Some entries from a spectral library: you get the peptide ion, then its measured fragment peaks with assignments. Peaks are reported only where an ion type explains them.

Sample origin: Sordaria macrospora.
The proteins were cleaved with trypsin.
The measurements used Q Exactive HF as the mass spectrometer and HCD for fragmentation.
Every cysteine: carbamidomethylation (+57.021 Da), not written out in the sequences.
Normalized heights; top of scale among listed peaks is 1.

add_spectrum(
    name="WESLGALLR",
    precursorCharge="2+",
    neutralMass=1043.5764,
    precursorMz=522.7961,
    x=np.array([729.464,159.092,529.346,858.504,642.429,175.120,86.097,288.135,316.129,840.494,401.286,472.324,271.177,403.161,242.150,384.259,385.149,288.203,298.119,329.184,158.093]),
    h=np.array([1.00,0.89,0.51,0.44,0.31,0.26,0.24,0.21,0.20,0.12,0.10,0.08,0.07,0.07,0.07,0.07,0.04,0.03,0.03,0.03,0.03]),
    ann=["y7+","Imm-W","y5+","y8+","y6+","y1+","Imm-L/I","a2+","b2+","y8-H2O+","y3+","y4+","y2-NH3+","b3+","int LGA","y3-NH3+","b3-H2O+","y2+","b2-H2O+","int SLGA","y1-NH3+"]
)
Reliability: 99%

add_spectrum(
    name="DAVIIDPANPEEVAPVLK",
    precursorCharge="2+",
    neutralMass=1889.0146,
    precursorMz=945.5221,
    x=np.array([286.140,1263.693,187.072,399.225,981.567,1378.714,456.318,1491.802,283.141,527.356,159.077,342.204,258.146,199.180,1095.606,260.197,398.168,455.214,185.165,371.231,626.424,526.253,213.161,284.125,197.129,1166.644,169.097,227.177,356.146,300.157]),
    h=np.array([1.00,0.47,0.43,0.29,0.27,0.22,0.22,0.15,0.12,0.11,0.08,0.07,0.04,0.04,0.04,0.04,0.03,0.03,0.03,0.03,0.03,0.03,0.03,0.03,0.03,0.02,0.02,0.02,0.02,0.02]),
    ann=["b3+","y12+","b2+","b4+","y9+","y13+","y4+","y14+","int PAN","y5+","a2+","int IID","a3+","int II-CO","y10+","y2+","int DPAN","int PEEV","int VI-CO","a4+","y6+","int PEEVA","int VI","int DPA","int PV","y11+","int PA","int II","int PEE","int EVA"]
)
Reliability: 99%

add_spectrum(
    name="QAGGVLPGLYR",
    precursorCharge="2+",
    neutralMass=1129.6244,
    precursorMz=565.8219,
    x=np.array([605.342,931.538,718.427,297.120,86.097,172.109,155.082,182.093,175.120,396.188,84.045,136.076,508.289,395.203,588.311,101.071,200.103,183.077,556.812,296.135,268.166,1002.566,240.097,817.493,214.117,321.154,213.161,185.165,874.513,338.181,127.087]),
    h=np.array([1.00,0.41,0.36,0.31,0.30,0.21,0.21,0.20,0.15,0.13,0.13,0.13,0.12,0.11,0.11,0.10,0.09,0.08,0.07,0.07,0.07,0.06,0.04,0.04,0.03,0.03,0.03,0.03,0.03,0.02,0.02]),
    ann=["y5+","y9+","y6+","b4-NH3+","Imm-L/I","a2+","int PG","b2-H2O+","y1+","b5-NH3+","Imm-Q-NH3","Imm-Y","y4+","b5-H2O+","y5-NH3+","a1+","b2+","b2-NH3+","parent-H2O++","b4-H2O+","int LPG","y10+","b3-NH3+","y7+","int GGV","y2-NH3+","int VL","int VL-CO","y8+","y2+","int PG-CO"]
)
Reliability: 99%

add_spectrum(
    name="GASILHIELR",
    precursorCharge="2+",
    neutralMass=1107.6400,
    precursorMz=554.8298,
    x=np.array([86.097,667.390,780.475,288.203,530.331,216.098,311.172,175.119,110.072,417.246,101.072,251.151,198.087,329.183,129.066,893.564]),
    h=np.array([1.00,0.62,0.35,0.26,0.24,0.23,0.17,0.17,0.15,0.14,0.13,0.11,0.09,0.04,0.04,0.03]),
    ann=["Imm-L/I","y5+","y6+","y2+","y4+","b3+","b4-H2O+","y1+","Imm-H","y3+","a2+","int LH","b3-H2O+","b4+","b2+","y7+"]
)
Reliability: 99%

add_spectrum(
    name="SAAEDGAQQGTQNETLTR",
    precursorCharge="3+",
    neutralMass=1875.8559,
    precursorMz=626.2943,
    x=np.array([131.082,159.077,733.385,1019.513,490.299,230.114,861.438,276.167,619.342,201.087,175.120,389.250,173.092,244.093,257.124,1130.546,316.115,962.486,1129.561,372.152,584.230,129.066,513.192,259.142,212.103,173.056,359.160,602.242,245.077,200.103,226.083,531.201,158.091,143.082,183.076,843.430,227.065,716.360]),
    h=np.array([1.00,0.81,0.62,0.54,0.42,0.42,0.35,0.33,0.33,0.30,0.26,0.25,0.22,0.20,0.18,0.14,0.13,0.13,0.12,0.11,0.11,0.08,0.07,0.07,0.07,0.06,0.06,0.06,0.05,0.05,0.05,0.05,0.04,0.04,0.04,0.04,0.04,0.04]),
    ann=["a2+","b2+","y6+","y9+","y4+","b3+","y7+","y2+","y5+","int AE","y1+","y3+","int AE-CO","int NE","int QQ","y10-NH3+","int AED","y8+","y10-H2O+","int QNE","b7-H2O+","int GA","b6-H2O+","y2-NH3+","b3-H2O+","int DG","b4+","b7+","int ED","int AQ","int NE-H2O","b6+","y1-NH3+","int AA","int AE-H2O","y7-H2O+","int ED-H2O","y6-NH3+"]
)
Reliability: 99%

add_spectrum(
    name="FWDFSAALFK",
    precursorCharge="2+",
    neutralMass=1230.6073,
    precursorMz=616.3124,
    x=np.array([120.081,306.161,898.469,159.092,294.181,407.265,783.442,636.375,334.157,147.113,478.302,302.113,549.338,377.182,449.180,230.113,129.102,421.173,332.123,343.197,235.108,86.097,130.086,1084.540,350.135,263.102,159.077,256.165]),
    h=np.array([1.00,0.31,0.24,0.20,0.14,0.12,0.09,0.08,0.08,0.08,0.07,0.05,0.05,0.05,0.05,0.05,0.04,0.04,0.04,0.04,0.03,0.03,0.03,0.02,0.02,0.02,0.02,0.01]),
    ann=["Imm-F","a2+","y8+","Imm-W","y2+","y3+","y7+","y6+","b2+","y1+","y4+","int WD","y5+","int FSAA","b3+","int SAA","y1-H2O+","int DFSA","int DFS-H2O","int SAAL","int FS","Imm-L/I","y1-NH3+","y9+","int DFS","int DF","int SA","int AAL"]
)
Reliability: 99%